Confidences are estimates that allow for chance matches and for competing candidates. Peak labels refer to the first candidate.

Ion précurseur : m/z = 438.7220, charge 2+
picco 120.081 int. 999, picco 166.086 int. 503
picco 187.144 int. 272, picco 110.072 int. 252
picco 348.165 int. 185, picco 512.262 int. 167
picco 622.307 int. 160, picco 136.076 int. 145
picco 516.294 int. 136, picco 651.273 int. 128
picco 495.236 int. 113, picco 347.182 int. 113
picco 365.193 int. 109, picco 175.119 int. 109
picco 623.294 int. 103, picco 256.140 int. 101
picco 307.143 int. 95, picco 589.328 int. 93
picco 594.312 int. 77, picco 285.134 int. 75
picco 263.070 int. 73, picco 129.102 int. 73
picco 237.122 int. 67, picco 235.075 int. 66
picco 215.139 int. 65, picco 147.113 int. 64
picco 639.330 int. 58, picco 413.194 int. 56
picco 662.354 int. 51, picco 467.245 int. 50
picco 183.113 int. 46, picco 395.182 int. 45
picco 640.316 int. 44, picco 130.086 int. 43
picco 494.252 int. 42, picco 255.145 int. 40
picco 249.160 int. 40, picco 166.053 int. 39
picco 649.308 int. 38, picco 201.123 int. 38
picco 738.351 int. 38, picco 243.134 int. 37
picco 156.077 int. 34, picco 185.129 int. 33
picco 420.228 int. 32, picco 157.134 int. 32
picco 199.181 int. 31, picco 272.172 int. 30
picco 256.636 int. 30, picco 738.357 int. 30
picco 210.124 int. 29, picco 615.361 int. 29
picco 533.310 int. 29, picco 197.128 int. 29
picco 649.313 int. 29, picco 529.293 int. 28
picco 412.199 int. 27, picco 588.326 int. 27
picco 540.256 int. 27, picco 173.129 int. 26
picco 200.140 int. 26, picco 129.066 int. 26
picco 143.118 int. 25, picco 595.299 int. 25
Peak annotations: 110.072 (imm H); 120.081 (imm F); 166.086 (y1); 200.140 (a2); 210.124 (b2-H2O); 237.122 (y2); 256.636 (b4++); 285.134 (internal HF); 347.182 (b3-H2O); 348.165 (b3-NH3); 365.193 (b3); 413.194 (internal HFQ); 494.252 (b4-H2O); 495.236 (b4-NH3); 512.262 (b4); 622.307 (b5-H2O); 623.294 (b5-NH3); 640.316 (b5); 649.308 (y5)
Ranking:
1) QVHFQAF, strong
Modifications: none; Chemical formula: C42H57N11O10; Precursor mass error: +0.5 ppm; Bond coverage: 5 of 6; Protein: SFRICE_025813 (LOC118264679, A0A2H1W9H6); Location: 58-64; Taxon: Spodoptera frugiperda; Cleavage: one end was not made by the enzyme

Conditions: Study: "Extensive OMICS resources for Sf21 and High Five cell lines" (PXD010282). Organisms in this study: Spodoptera frugiperda and Trichoplusia ni. Experimental condition: strain: Sf21; material: cells; extract: tryptic peptides, high pH reversed-phase prefractionated; method: MaxQuant Andromeda peak list, HCD FTMS. The proteins underwent trypsin digestion. Peaks come from MaxQuant's processed lists, in which most multiply charged fragments are given as 1+.